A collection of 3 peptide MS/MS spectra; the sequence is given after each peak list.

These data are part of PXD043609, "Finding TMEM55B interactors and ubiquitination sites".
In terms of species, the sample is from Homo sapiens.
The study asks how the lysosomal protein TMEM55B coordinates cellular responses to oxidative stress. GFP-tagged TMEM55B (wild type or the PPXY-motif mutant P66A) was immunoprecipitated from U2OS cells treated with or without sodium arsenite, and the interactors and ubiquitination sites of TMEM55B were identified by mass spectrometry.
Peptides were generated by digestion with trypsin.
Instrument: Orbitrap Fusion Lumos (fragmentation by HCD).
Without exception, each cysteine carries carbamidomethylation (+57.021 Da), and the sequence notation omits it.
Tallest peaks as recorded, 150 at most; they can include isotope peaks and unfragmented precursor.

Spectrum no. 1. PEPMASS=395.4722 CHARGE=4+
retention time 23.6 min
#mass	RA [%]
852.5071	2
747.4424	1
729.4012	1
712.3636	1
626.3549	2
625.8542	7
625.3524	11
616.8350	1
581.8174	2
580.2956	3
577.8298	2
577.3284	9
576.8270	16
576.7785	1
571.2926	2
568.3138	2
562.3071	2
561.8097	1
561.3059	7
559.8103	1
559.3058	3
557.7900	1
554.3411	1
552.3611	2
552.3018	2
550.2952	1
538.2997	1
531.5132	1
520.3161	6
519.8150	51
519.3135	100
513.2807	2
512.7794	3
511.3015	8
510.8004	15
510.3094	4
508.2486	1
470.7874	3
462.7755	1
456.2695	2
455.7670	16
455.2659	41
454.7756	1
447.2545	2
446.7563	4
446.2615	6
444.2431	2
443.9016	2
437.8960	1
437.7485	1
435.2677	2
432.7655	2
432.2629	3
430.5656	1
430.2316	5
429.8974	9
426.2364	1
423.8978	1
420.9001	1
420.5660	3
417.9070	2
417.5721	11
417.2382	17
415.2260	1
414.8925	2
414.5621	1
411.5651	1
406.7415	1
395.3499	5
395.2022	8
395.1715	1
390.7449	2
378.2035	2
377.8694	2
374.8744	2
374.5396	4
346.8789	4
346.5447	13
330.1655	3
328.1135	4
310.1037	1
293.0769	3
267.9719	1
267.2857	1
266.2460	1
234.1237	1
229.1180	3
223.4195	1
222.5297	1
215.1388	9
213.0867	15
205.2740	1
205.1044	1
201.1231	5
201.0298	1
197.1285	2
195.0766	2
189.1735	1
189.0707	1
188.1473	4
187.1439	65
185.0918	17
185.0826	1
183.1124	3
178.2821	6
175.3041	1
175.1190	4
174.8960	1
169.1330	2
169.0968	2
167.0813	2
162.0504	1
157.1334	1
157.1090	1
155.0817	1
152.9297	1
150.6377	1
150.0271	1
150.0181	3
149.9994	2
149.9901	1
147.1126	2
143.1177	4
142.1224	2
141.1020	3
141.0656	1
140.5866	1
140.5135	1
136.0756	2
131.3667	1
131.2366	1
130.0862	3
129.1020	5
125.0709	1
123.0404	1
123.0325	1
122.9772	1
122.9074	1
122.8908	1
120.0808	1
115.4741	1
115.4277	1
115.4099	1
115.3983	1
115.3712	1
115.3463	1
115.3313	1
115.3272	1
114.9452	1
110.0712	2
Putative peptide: TLDPDPAIRRPAEK
Reliability: secure
Calculated monoisotopic mass: 1577.8526 Da
Assigned peaks: 147.1126 = y1+ | 444.2431 = y4+ | 435.2677 = y7++ | 470.7874 = y8++ | 519.3135 = y9++ | 346.5447 = y9+++ | 576.8270 = y10++ | 625.3524 = y11++ | 417.2382 = y11+++ | 215.1388 = b2+ | 330.1655 = b3+ | 568.3138 = b10++ | 616.8350 = b11++ | 411.5651 = b11+++ | 129.1020 = y1-H2O+ | 130.0862 = y1-NH3+ | 426.2364 = y4-H2O+ | 852.5071 = y7-NH3+ | 510.3094 = y9-H2O++ | 510.8004 = y9-NH3++ | 197.1285 = b2-H2O+ | 559.3058 = b10-H2O++ | 187.1439 = a2+ | 141.1020 = internal PA-CO | 169.0968 = internal PA | 185.0918 = internal DP-CO | 201.1231 = internal LD-CO | 213.0867 = internal DP | 229.1180 = internal LD | 328.1135 = internal DPD | 188.1473 = a2+ iso1 | 346.8789 = y9+++ iso1 | 417.5721 = y11+++ iso1 | 417.9070 = y11+++ iso2 | 511.3015 = y9-NH3++ iso1 | 519.8150 = y9++ iso1 | 520.3161 = y9++ iso2 | 559.8103 = b10-H2O++ iso1 | 577.3284 = y10++ iso1 | 577.8298 = y10++ iso2 | 625.8542 = y11++ iso1 | 626.3549 = y11++ iso2

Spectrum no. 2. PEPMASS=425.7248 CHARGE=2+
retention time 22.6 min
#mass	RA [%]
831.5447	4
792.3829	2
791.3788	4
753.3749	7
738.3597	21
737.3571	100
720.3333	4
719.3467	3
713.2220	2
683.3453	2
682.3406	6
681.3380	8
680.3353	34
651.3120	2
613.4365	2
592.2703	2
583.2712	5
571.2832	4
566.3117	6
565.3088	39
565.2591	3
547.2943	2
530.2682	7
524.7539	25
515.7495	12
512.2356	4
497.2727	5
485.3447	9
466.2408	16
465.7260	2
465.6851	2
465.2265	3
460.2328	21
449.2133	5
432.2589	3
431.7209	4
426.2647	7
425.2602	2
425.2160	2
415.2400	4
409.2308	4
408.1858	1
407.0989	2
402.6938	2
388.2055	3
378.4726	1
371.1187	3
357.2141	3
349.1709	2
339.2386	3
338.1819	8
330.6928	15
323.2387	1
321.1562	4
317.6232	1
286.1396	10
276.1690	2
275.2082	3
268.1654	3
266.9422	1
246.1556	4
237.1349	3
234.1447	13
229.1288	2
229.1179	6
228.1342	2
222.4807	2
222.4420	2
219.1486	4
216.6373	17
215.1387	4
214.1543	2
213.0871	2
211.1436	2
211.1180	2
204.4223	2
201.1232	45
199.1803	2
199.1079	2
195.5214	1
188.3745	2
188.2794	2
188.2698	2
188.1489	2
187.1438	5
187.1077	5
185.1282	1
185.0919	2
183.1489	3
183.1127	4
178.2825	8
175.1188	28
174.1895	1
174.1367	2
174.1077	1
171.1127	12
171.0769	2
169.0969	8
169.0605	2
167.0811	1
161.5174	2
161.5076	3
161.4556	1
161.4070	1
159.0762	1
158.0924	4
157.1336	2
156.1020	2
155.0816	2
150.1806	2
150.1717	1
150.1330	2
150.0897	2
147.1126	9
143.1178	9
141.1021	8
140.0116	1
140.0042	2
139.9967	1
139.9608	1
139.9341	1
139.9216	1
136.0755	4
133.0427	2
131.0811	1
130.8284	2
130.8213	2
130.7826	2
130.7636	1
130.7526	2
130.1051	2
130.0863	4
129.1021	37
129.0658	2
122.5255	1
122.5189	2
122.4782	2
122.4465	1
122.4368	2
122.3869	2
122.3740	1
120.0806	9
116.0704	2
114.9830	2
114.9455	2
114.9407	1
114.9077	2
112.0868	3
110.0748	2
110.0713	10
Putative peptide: LGDVQYR
Reliability: secure
Calculated monoisotopic mass: 849.4345 Da
Assigned peaks: 175.1188 = y1+ | 338.1819 = y2+ | 466.2408 = y3+ | 565.3088 = y4+ | 680.3353 = y5+ | 737.3571 = y6+ | 171.1127 = b2+ | 286.1396 = b3+ | 158.0924 = y1-NH3+ | 321.1562 = y2-NH3+ | 449.2133 = y3-NH3+ | 547.2943 = y4-H2O+ | 719.3467 = y6-H2O+ | 720.3333 = y6-NH3+ | 143.1178 = a2+ | 112.0868 = imm R-NH3 | 136.0755 = imm Y | 566.3117 = y4+ iso1 | 681.3380 = y5+ iso1 | 682.3406 = y5+ iso2 | 683.3453 = y5+ iso3 | 738.3597 = y6+ iso1

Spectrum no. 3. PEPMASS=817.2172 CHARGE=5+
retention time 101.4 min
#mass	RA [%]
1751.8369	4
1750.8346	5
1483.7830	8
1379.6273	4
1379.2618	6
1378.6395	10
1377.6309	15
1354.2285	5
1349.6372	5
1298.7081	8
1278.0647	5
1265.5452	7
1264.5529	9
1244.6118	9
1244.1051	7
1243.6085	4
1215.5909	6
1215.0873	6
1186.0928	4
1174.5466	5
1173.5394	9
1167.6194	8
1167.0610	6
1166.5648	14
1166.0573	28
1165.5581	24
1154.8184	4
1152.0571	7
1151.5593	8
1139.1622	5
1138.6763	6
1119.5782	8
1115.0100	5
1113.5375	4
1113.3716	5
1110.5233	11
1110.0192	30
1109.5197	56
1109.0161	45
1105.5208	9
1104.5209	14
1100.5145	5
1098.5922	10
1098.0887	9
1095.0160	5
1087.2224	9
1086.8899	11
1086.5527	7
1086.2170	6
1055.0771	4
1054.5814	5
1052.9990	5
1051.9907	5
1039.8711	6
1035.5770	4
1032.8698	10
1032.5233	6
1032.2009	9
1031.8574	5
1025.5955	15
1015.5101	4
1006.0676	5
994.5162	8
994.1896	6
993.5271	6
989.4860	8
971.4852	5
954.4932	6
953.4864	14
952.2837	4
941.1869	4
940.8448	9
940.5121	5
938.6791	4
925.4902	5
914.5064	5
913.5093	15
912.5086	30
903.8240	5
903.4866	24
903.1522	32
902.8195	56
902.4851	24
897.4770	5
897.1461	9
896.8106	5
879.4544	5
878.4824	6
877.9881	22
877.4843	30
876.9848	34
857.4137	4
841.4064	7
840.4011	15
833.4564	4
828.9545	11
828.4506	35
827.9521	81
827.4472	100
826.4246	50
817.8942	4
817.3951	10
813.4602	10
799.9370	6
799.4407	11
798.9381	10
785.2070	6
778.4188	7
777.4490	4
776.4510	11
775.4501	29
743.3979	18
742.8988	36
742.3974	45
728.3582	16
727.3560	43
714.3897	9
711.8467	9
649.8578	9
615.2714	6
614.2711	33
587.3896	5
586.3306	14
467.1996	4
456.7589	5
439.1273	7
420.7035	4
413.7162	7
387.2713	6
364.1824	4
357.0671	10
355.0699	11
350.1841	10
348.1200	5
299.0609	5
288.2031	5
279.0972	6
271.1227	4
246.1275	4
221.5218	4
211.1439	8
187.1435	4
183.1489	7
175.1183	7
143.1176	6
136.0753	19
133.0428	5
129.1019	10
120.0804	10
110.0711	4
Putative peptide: MRPNDIVYDCLPLYHSAGNIVGIGQCLLHGMTVVIR
Reliability: secure
Calculated monoisotopic mass: 4081.0522 Da
Assigned peaks: 175.1183 = y1+ | 288.2031 = y2+ | 387.2713 = y3+ | 587.3896 = y5+ | 775.4501 = y7+ | 912.5086 = y8+ | 456.7589 = y8++ | 1025.5955 = y9+ | 1138.6763 = y10+ | 1298.7081 = y11+ | 649.8578 = y11++ | 1483.7830 = y13+ | 742.3974 = y13++ | 798.9381 = y14++ | 827.4472 = y15++ | 876.9848 = y16++ | 1054.5814 = y20++ | 1098.0887 = y21++ | 902.4851 = y25+++ | 993.5271 = y27+++ | 1031.8574 = y28+++ | 1086.2170 = y29+++ | 614.2711 = b5+ | 727.3560 = b6+ | 364.1824 = b6++ | 826.4246 = b7+ | 413.7162 = b7++ | 989.4860 = b8+ | 1104.5209 = b9+ | 1264.5529 = b10+ | 1377.6309 = b11+ | 1750.8346 = b14+ | 1051.9907 = b18++ | 1109.0161 = b19++ | 1165.5581 = b20++ | 1215.0873 = b21++ | 1243.6085 = b22++ | 271.1227 = b2-NH3+ | 971.4852 = b8-H2O+ | 1100.5145 = b19-NH3++ | 1349.6372 = a11+ | 183.1489 = internal LP-CO | 211.1439 = internal LP | 279.0972 = internal YD | 439.1273 = internal YDC | 110.0711 = imm H | 133.0428 = imm C(cam) | 136.0753 = imm Y | 615.2714 = b5+ iso1 | 728.3582 = b6+ iso1 | 742.8988 = y13++ iso1 | 743.3979 = y13++ iso2 | 776.4510 = y7+ iso1 | 777.4490 = y7+ iso2 | 799.4407 = y14++ iso1 | 799.9370 = y14++ iso2 | 827.9521 = y15++ iso1 | 828.4506 = y15++ iso2 | 828.9545 = y15++ iso3 | 877.4843 = y16++ iso1 | 877.9881 = y16++ iso2 | 878.4824 = y16++ iso3 | 902.8195 = y25+++ iso1 | 903.1522 = y25+++ iso2 | 903.4866 = y25+++ iso3 | 913.5093 = y8+ iso1 | 914.5064 = y8+ iso2 | 1032.2009 = y28+++ iso1 | 1055.0771 = y20++ iso1 | 1086.5527 = y29+++ iso1 | 1086.8899 = y29+++ iso2 | 1087.2224 = y29+++ iso3 | 1098.5922 = y21++ iso1 | 1105.5208 = b9+ iso1 | 1109.5197 = b19++ iso1 | 1110.0192 = b19++ iso2 | 1110.5233 = b19++ iso3 | 1166.0573 = b20++ iso1 | 1166.5648 = b20++ iso2 | 1167.0610 = b20++ iso3 | 1215.5909 = b21++ iso1 | 1244.1051 = b22++ iso1 | 1244.6118 = b22++ iso2 | 1265.5452 = b10+ iso1 | 1378.6395 = b11+ iso1 | 1751.8369 = b14+ iso1